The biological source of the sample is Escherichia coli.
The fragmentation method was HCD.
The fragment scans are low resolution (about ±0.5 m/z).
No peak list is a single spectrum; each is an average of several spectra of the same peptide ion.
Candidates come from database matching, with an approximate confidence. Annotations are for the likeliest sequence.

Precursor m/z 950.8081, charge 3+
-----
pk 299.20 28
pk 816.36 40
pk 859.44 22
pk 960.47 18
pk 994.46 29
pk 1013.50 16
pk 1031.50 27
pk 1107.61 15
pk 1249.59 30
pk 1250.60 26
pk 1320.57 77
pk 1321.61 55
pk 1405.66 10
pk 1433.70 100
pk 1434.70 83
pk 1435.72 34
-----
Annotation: 1433.70 b(13) | 1434.70 b(13) iso1 | 1320.57 y(12) or b(12) | 1249.59 b(11) | 299.20 a(2) | 1031.50 b(9) | 1250.60 b(11) iso1 | 859.44 b(7) | 960.47 b(8) | 1013.50 b(9)-18
Peptide: YYNPAIHTAAFALPQYLQDALASQPS - low